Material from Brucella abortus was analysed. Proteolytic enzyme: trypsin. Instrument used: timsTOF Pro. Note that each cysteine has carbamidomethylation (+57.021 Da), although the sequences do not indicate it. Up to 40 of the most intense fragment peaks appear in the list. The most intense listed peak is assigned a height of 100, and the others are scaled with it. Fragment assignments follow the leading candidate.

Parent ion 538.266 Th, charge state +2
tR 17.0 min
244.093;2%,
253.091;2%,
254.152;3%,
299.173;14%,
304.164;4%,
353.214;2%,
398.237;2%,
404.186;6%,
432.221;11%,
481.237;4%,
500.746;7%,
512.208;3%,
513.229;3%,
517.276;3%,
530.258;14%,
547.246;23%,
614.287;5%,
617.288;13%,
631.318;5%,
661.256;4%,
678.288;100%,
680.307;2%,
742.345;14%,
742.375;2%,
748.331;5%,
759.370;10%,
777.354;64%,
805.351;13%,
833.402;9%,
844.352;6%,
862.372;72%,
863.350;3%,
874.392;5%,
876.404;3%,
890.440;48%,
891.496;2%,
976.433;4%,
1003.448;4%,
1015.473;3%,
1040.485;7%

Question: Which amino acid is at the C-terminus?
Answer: That is arginine (R).

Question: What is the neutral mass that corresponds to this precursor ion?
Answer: Neutral mass = 2 × (m/z − 1.00728) = 1074.517 Da.

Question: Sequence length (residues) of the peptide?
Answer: The peptide has 9 residues.

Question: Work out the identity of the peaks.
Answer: {"y5": 678.29, "y6": 777.35, "y7": 890.44, "y4": 547.25, "b3": 299.17, "y3": 432.22, "y8-H2O++": 500.75, "y5-NH3": 661.26, "y2": 304.16, "b4": 398.24, "DQ internal": 244.09}

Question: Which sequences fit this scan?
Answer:
  GQLVMDQER [secure]
Looks chimeric with: TLGGMSPEER, 2+, precursor 538.76. Ions: y4 530.26, y5 617.29, y6 748.33, y7 805.35, y8 862.37